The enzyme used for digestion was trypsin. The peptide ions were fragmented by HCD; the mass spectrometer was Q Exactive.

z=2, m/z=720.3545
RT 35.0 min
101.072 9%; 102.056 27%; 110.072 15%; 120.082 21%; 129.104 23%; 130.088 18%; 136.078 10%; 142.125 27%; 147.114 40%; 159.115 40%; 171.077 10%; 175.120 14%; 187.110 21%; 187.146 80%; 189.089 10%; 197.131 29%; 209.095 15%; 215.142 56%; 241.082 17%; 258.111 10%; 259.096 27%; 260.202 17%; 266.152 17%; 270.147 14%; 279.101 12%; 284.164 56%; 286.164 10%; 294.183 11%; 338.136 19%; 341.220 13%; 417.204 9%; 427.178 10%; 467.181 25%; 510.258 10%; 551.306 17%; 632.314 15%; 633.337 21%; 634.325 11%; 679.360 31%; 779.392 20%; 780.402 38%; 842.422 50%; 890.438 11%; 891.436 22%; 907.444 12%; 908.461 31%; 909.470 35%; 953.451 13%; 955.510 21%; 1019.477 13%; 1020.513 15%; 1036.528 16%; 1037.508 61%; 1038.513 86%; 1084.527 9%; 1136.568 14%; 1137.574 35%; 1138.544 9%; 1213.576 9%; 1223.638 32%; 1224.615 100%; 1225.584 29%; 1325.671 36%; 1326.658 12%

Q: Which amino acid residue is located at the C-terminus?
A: R, arginine.

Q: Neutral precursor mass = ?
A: In daltons, 1438.694, from (m/z − 1.00728) × 2.

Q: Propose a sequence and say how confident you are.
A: EPEELYQTFQR (99%)

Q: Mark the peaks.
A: 101.072 = Imm-Q, 102.056 = a(1), 120.082 = Imm-F, 136.078 = Imm-Y, 175.120 = y(1), 209.095 = b(2)-H2O, 338.136 = b(3)-H2O, 467.181 = b(4)-H2O, 551.306 = y(4), 679.360 = y(5), 842.422 = y(6), 955.510 = y(7), 1084.527 = y(8), 1213.576 = y(9)

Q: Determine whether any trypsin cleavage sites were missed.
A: There are none.

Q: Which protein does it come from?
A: Elongation factor 2 (EEF2, P13639), residues 170 to 180.